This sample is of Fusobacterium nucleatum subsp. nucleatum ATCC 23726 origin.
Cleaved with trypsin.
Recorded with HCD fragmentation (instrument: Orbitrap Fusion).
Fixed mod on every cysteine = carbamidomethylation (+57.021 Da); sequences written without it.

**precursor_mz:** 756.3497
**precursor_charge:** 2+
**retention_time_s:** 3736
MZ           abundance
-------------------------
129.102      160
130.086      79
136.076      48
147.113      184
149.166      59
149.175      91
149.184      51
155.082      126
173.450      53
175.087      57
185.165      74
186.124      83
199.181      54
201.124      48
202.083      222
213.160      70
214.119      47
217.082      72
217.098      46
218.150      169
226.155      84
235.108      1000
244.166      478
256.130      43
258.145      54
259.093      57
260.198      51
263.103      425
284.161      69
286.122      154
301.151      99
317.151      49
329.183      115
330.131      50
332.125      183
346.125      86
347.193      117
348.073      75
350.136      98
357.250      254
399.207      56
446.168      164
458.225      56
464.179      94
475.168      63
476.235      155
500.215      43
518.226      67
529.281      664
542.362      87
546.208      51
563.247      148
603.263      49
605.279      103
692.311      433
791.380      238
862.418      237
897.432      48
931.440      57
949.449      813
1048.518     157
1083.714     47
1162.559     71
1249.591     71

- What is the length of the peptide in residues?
  Residue count: 14.

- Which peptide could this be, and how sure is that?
  DFSNVSAVSEEEAK
How sure: confident, 99%

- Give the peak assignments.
  129.102 -> y1-18; 130.086 -> y1-17; 147.113 -> y1; 186.124 -> int NV-28; 201.124 -> y2-17; 202.083 -> int SN; 214.119 -> int NV; 217.082 -> int SE; 218.150 -> y2; 235.108 -> a2; 258.145 -> int VSA; 259.093 -> int EE; 263.103 -> b2; 301.151 -> int SNV; 329.183 -> y3-18; 330.131 -> int EEA; 332.125 -> b3-18; 346.125 -> int SEE; 347.193 -> y3; 350.136 -> b3; 446.168 -> b4-18; 458.225 -> y4-18; 464.179 -> b4; 475.168 -> int SEEE; 476.235 -> y4; 563.247 -> b5; 605.279 -> y5; 692.311 -> y6; 791.380 -> y7; 862.418 -> y8; 931.440 -> y9-18; 949.449 -> y9; 1048.518 -> y10; 1162.559 -> y11; 1249.591 -> y12